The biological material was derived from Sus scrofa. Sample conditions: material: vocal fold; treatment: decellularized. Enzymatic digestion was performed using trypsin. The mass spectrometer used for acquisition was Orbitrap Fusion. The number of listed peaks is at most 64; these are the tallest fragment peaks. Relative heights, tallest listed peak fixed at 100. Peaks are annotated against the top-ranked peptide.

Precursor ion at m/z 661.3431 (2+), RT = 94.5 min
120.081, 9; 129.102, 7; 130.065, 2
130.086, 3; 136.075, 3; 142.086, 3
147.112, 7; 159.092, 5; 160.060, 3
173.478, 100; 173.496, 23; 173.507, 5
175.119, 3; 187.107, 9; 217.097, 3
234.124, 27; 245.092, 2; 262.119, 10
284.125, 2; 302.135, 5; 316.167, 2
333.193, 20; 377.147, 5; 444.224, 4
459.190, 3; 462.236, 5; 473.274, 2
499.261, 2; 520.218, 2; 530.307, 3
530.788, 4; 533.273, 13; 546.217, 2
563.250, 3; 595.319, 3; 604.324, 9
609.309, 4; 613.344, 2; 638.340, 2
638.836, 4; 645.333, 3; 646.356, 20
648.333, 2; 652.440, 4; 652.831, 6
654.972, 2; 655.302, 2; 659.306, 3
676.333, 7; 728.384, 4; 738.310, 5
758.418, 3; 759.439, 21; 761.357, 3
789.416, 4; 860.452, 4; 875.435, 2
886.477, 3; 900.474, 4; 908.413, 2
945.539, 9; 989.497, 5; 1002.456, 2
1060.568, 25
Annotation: 147.112: y1 | 333.193: y2 | 462.236: y3 | 533.273: y4 | 646.356: y5 | 759.439: y6 | 945.539: y7 | 473.274: y7²⁺ | 1060.568: y8 | 530.788: y8²⁺ | 604.324: y9²⁺ | 262.119: b2 | 377.147: b3 | 563.250: b4 | 676.333: b5 | 789.416: b6 | 860.452: b7 | 989.497: b8 | 129.102: y1-H2O | 130.086: y1-NH3 | 316.167: y2-NH3 | 444.224: y3-H2O | 595.319: y9-H2O²⁺ | 245.092: b2-NH3 | 546.217: b4-NH3 | 659.306: b5-NH3 | 234.124: a2 | 648.333: a5 | 652.831: p-NH3²⁺ | 302.135: internal DK[+58.0055] | 120.081: imm F | 159.092: imm W
Possible sequences:
1. NFDK[+58.0055]ILAEWK (confidence 75%)
Observed mass: 1320.672 Da